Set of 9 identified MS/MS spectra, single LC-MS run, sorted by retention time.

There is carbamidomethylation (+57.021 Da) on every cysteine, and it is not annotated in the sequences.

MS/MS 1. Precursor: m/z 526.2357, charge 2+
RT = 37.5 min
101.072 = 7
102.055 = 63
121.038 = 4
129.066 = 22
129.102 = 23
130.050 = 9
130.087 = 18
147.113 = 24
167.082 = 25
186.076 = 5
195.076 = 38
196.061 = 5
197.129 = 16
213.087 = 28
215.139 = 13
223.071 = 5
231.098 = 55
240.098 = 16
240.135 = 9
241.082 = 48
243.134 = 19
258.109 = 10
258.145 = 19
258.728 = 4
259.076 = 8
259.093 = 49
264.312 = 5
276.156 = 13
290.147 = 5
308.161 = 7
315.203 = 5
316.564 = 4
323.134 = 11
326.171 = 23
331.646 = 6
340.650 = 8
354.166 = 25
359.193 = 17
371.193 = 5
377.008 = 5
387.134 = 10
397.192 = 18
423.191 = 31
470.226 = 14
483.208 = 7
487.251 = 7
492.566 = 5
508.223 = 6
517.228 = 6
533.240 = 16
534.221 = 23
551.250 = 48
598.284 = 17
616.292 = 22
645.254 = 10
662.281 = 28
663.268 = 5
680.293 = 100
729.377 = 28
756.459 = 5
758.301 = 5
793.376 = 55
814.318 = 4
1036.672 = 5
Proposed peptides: {"EEIEQM(+15.99)EK": "99%"}
Assigned peaks:
mz,ion
147.11,y1
276.16,y2
423.19,y3
551.25,y4
680.29,y5
340.65,y5++
793.38,y6
397.19,y6++
259.09,b2
129.10,y1-H2O
130.09,y1-NH3
258.15,y2-H2O
359.19,y3-CH4SO
487.25,y4-CH4SO
533.24,y4-H2O
534.22,y4-NH3
616.29,y5-CH4SO
662.28,y5-H2O
663.27,y5-NH3
331.65,y5-H2O++
729.38,y6-CH4SO
241.08,b2-H2O
354.17,b3-H2O
483.21,b4-H2O
758.30,b6-H2O
102.06,a1
231.10,a2
517.23,p-H2O++
215.14,int(EI-CO)
240.10,int(EQ-H2O)
243.13,int(EI)
258.11,int(EQ)
371.19,int(IEQ)
101.07,imm. Q

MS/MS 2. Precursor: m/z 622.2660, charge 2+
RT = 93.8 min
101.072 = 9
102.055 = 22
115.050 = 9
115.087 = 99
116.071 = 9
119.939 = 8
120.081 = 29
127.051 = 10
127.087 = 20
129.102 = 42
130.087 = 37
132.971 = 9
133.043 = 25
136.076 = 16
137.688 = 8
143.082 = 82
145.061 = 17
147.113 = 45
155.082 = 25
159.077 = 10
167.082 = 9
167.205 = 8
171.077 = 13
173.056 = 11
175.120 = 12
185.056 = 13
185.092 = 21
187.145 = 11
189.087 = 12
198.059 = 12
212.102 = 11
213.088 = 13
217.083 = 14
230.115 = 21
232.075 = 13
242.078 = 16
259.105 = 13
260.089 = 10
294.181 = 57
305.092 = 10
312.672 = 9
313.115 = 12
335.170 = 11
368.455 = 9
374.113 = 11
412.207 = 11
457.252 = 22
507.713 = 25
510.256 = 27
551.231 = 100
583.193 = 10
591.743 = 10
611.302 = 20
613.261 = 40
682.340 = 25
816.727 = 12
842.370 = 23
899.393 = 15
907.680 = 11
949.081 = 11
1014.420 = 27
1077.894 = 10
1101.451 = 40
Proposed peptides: {"AASDGCATSEFK": "99%"}
Assigned peaks:
mz,ion
147.11,y1
294.18,y2
510.26,y4
611.30,y5
682.34,y6
842.37,y7
899.39,y8
1014.42,y9
507.71,y9++
1101.45,y10
551.23,y10++
143.08,b2
230.12,b3
129.10,y1-H2O
130.09,y1-NH3
212.10,b3-H2O
115.09,a2
613.26,p-H2O++
145.06,int(DG-CO)
159.08,int(AS)
171.08,int(TS-H2O)
173.06,int(DG)
189.09,int(TS)
217.08,int(SE)
232.08,int(CA)
242.08,int(SDG-H2O)
260.09,int(SDG)
102.06,imm. E
120.08,imm. F
133.04,imm. C(cam)

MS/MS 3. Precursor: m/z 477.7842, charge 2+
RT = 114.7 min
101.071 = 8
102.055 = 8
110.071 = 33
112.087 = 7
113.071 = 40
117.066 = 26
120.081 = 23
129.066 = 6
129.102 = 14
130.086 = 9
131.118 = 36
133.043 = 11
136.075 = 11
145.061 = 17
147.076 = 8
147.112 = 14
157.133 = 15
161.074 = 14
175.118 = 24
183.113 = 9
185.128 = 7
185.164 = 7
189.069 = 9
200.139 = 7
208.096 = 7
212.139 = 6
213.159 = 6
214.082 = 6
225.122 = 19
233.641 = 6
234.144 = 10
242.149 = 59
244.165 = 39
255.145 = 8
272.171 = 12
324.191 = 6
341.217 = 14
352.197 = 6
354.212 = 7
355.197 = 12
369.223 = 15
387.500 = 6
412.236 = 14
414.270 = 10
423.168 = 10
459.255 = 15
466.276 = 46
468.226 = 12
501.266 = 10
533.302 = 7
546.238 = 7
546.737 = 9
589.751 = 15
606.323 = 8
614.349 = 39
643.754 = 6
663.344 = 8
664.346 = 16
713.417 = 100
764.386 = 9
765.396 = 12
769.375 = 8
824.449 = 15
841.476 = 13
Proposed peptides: {"IQVLEQPK": "99%"}
Assigned peaks:
mz,ion
147.11,y1
244.17,y2
501.27,y4
614.35,y5
713.42,y6
841.48,y7
242.15,b2
341.22,b3
129.10,y1-H2O
130.09,y1-NH3
354.21,y3-H2O
355.20,y3-NH3
824.45,y7-NH3
412.24,y7-H2O++
225.12,b2-NH3
324.19,b3-NH3
101.07,imm. Q
102.06,imm. E

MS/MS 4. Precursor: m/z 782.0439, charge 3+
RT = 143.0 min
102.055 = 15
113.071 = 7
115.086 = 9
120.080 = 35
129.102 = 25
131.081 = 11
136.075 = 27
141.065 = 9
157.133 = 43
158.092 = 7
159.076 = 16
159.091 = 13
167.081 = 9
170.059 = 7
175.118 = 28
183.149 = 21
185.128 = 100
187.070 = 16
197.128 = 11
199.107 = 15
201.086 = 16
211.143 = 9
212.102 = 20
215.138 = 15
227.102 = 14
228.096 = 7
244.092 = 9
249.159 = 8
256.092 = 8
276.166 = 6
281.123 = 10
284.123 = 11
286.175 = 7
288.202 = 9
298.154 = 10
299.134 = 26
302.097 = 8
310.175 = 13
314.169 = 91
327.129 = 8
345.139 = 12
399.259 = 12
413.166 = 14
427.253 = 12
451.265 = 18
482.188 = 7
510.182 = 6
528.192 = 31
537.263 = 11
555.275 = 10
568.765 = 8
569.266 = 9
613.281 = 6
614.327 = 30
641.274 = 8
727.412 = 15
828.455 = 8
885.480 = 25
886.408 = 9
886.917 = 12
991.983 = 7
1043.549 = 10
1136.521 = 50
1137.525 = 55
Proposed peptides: {"ADGTPLPNSAFDDGTGTLYYLR": "99%"}
Assigned peaks:
mz,ion
175.12,y1
288.20,y2
451.27,y3
614.33,y4
727.41,y5
828.46,y6
885.48,y7
1043.55,y9
187.07,b2
244.09,b3
345.14,b4
555.28,b6
158.09,y1-NH3
886.41,y16-H2O++
991.98,y18-NH3++
327.13,b4-H2O
537.26,b6-H2O
159.08,a2
281.12,int(PNS-H2O)
299.13,int(PNS)
120.08,imm. F
136.08,imm. Y
886.92,y16-H2O++ M+1

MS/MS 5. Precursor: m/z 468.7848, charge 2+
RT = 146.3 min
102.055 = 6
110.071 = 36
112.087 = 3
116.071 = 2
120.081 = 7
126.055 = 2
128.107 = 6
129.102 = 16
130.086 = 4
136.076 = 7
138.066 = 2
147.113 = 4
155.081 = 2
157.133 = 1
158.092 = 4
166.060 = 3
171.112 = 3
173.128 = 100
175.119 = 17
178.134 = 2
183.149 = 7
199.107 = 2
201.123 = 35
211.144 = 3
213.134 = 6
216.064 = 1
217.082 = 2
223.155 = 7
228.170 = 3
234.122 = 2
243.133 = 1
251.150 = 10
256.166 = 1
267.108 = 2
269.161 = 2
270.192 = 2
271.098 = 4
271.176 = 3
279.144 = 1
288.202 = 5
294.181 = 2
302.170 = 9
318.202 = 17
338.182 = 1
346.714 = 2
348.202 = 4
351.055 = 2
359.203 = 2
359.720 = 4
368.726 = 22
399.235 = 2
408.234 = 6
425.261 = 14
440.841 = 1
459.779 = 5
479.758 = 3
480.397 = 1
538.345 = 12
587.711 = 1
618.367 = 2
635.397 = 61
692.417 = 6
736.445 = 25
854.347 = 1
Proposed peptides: {"SITPLHLR": "99%"}
Assigned peaks:
mz,ion
175.12,y1
288.20,y2
425.26,y3
538.35,y4
635.40,y5
318.20,y5++
736.45,y6
368.73,y6++
201.12,b2
302.17,b3
158.09,y1-NH3
270.19,y2-H2O
271.18,y2-NH3
408.23,y3-NH3
618.37,y5-NH3
359.72,y6-H2O++
173.13,a2
459.78,p-H2O++
171.11,int(TP-CO)
183.15,int(PL-CO)
199.11,int(TP)
211.14,int(PL)
223.16,int(LH-CO)
251.15,int(LH)
348.20,int(PLH)
110.07,imm. H
112.09,imm. R-NH3

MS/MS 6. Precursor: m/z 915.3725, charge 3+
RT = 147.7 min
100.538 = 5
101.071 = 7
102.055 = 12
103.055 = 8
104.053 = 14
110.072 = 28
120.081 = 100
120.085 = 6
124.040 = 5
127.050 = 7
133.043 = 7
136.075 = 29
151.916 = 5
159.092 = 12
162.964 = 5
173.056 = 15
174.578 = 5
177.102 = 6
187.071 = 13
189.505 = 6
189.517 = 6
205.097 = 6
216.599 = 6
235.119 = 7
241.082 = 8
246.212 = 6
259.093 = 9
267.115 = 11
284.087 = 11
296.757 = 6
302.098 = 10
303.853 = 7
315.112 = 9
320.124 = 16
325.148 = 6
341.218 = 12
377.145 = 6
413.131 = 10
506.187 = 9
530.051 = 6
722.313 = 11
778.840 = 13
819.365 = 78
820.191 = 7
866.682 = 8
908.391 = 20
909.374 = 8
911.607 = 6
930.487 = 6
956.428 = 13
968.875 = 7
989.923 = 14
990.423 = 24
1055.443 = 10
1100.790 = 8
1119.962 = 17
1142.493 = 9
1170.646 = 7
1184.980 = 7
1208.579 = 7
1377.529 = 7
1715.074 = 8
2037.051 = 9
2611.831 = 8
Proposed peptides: {"FGDGEEMYMQGDEIWHPGCEQTK": "99%"}
Assigned peaks:
mz,ion
722.31,y6
819.37,y7
956.43,y8
1142.49,y9
778.84,y13++
908.39,y15++
989.92,y16++
1055.44,y17++
1119.96,y18++
205.10,b2
320.12,b3
377.15,b4
506.19,b5
177.10,a2
909.37,p-H2O+++
173.06,int(GD)
187.07,int(GE)
235.12,int(HP)
241.08,int(EE-H2O)
259.09,int(EE)
284.09,int(DGE-H2O)
302.10,int(DGE)
315.11,int(PGC)
101.07,imm. Q
102.06,imm. E
104.05,imm. M
110.07,imm. H
120.08,imm. F
133.04,imm. C(cam)
136.08,imm. Y
159.09,imm. W
990.42,y16++ M+1

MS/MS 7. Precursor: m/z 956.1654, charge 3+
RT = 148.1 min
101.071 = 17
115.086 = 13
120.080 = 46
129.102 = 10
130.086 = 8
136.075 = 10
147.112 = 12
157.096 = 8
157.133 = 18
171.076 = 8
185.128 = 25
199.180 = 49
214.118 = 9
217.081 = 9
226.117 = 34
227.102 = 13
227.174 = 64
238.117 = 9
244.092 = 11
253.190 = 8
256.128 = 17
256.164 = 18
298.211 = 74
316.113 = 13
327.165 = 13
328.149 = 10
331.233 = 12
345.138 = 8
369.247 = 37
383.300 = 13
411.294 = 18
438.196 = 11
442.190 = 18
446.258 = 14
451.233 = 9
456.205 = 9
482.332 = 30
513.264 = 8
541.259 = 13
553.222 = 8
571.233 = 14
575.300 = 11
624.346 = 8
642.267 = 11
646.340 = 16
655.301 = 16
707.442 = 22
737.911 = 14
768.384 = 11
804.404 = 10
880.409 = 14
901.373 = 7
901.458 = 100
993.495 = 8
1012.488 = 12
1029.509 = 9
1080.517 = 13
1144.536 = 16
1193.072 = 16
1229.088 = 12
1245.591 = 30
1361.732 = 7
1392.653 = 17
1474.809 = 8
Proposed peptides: {"LIAIAPQPETNVNLFTDQPSAAEDALK": "99%"}
Assigned peaks:
mz,ion
147.11,y1
331.23,y3
446.26,y4
575.30,y5
646.34,y6
804.40,y8
901.46,y9
451.23,y9++
1029.51,y10
1144.54,y11
1245.59,y12
1392.65,y13
1080.52,y20++
1193.07,y22++
227.17,b2
298.21,b3
411.29,b4
482.33,b5
707.44,b7
1361.73,b13
1474.81,b14
129.10,y1-H2O
130.09,y1-NH3
1012.49,y10-NH3
199.18,a2
383.30,a4
157.13,int(IA-CO)
185.13,int(IA)
214.12,int(NV)
217.08,int(TD)
226.12,int(PQ)
227.10,int(PE)
238.12,int(PSA-H2O)
244.09,int(DQ)
256.13,int(PSA)
256.16,int(AIA)
316.11,int(AED)
327.17,int(PSAA)
328.15,int(PET)
345.14,int(ETN)
369.25,int(IAIA)
442.19,int(PETN)
456.21,int(QPET)
541.26,int(PETNV)
571.23,int(PSAAED)
655.30,int(PETNVN)
101.07,imm. Q
120.08,imm. F

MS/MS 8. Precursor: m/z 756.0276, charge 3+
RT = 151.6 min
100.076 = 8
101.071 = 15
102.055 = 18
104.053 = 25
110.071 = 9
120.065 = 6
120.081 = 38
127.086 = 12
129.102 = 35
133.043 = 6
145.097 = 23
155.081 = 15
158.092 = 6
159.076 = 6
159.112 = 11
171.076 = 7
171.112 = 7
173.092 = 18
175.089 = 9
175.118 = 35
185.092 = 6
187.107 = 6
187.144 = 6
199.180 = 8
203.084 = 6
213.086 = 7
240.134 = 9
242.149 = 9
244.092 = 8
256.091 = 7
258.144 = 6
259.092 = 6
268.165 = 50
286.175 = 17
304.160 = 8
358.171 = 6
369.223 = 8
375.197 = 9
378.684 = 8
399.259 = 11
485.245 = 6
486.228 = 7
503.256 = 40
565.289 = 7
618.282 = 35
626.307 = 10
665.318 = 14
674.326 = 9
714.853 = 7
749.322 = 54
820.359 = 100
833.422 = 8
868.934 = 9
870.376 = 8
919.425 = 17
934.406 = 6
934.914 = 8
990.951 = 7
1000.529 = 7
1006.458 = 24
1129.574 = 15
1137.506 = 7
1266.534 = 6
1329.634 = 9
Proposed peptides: {"ATLLQSEKEEMSVAMDQAER": "99%"}
Assigned peaks:
mz,ion
175.12,y1
304.16,y2
375.20,y3
503.26,y4
618.28,y5
749.32,y6
820.36,y7
919.43,y8
1006.46,y9
1137.51,y10
1266.53,y11
870.38,y15++
934.41,y16++
990.95,y17++
173.09,b2
286.18,b3
399.26,b4
1000.53,b9
1129.57,b10
565.29,b10++
674.33,b12++
158.09,y1-NH3
358.17,y3-NH3
485.25,y4-H2O
486.23,y4-NH3
155.08,b2-H2O
268.17,b3-H2O
1329.63,b12-H2O
665.32,b12-H2O++
714.85,b13-H2O++
145.10,a2
159.11,int(SV-CO)
171.11,int(VA)
175.09,int(AM-CO)
187.11,int(SV)
203.08,int(AM)
240.13,int(EK-H2O)
242.15,int(LQ)
244.09,int(DQ)
258.14,int(EK)
259.09,int(EE)
101.07,imm. Q
102.06,imm. E
104.05,imm. M
934.91,y16++ M+1

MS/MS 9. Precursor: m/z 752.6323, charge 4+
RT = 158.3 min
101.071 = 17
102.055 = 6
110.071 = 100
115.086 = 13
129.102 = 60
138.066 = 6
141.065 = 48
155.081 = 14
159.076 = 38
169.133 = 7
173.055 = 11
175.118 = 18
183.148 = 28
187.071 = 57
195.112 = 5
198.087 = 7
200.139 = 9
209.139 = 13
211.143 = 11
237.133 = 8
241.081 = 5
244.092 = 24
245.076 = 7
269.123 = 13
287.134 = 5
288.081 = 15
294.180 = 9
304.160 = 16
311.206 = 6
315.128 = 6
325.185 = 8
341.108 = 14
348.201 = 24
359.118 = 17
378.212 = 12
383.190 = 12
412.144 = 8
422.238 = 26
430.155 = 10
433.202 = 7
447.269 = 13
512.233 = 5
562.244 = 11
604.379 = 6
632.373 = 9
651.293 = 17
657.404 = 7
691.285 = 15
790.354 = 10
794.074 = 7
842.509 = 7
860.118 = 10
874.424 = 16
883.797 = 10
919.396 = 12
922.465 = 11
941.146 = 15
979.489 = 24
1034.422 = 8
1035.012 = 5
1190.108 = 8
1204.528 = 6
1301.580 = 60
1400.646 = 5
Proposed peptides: {"ADGDAAKPPVQPIPLHVPGIDEVEEEER": "99%"}
Assigned peaks:
mz,ion
175.12,y1
304.16,y2
433.20,y3
562.24,y4
691.29,y5
790.35,y6
919.40,y7
1034.42,y8
1204.53,y10
1301.58,y11
651.29,y11++
1400.65,y12
874.42,y15++
979.49,y17++
1190.11,y21++
860.12,y23+++
883.80,y24+++
941.15,y26+++
187.07,b2
244.09,b3
359.12,b4
430.16,b5
922.47,b10
287.13,y2-NH3
1035.01,y18-NH3++
341.11,b4-H2O
412.14,b5-H2O
159.08,a2
155.08,int(PG)
173.06,int(DG)
183.15,int(PI-CO)
195.11,int(PP)
200.14,int(AK)
209.14,int(HV-CO)
211.14,int(PI)
237.13,int(HV)
245.08,int(DE)
288.08,int(DGD)
294.18,int(PPV)
315.13,int(GDAA)
325.19,int(PVQ)
348.20,int(PLH)
383.19,int(PGID)
422.24,int(PPVQ)
447.27,int(PLHV)
512.23,int(PGIDE)
632.37,int(PPVQPI)
657.40,int(PIPLHV)
101.07,imm. Q
102.06,imm. E
110.07,imm. H

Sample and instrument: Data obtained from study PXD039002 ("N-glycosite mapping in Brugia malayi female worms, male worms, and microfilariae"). Organism(s): Brugia malayi. The sample: material: whole worms; time: adult male; treatment: PNGase F deglycosylation in 18O water; extract: total tryptic peptides (no enrichment). Enzymatic digestion was performed using trypsin. Instrument used: Q Exactive.